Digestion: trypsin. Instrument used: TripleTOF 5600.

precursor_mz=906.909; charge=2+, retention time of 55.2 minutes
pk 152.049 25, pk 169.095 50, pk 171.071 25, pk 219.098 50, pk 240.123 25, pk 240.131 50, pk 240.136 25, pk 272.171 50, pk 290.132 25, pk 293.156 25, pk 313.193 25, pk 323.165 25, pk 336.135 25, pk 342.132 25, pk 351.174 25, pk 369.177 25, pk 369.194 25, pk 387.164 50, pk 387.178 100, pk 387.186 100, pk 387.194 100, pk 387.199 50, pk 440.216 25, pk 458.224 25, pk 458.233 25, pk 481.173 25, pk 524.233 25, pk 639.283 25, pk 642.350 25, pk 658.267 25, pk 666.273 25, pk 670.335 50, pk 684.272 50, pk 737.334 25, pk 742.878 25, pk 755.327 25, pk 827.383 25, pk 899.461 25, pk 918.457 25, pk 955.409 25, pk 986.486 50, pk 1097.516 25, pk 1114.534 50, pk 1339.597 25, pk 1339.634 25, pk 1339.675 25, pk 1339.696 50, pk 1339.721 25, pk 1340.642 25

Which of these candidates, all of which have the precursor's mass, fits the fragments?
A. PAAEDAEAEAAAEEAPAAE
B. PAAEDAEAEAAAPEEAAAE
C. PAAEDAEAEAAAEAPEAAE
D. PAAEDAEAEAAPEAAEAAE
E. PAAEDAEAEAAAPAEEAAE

A
How many b and y ions match? 10 for A, 8 for B, 8 for C, 8 for D and 8 for E.

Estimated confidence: confident
Assigned peaks: b(2) (169.095), y(2) (219.098), b(3) (240.136), y(3) (290.132), b(4) (369.177), y(4) (387.186), y(5)-18 (440.216), y(5) (458.224), b(7)-18 (666.273), b(7) (684.272), b(8) (755.327), b(10) (955.409)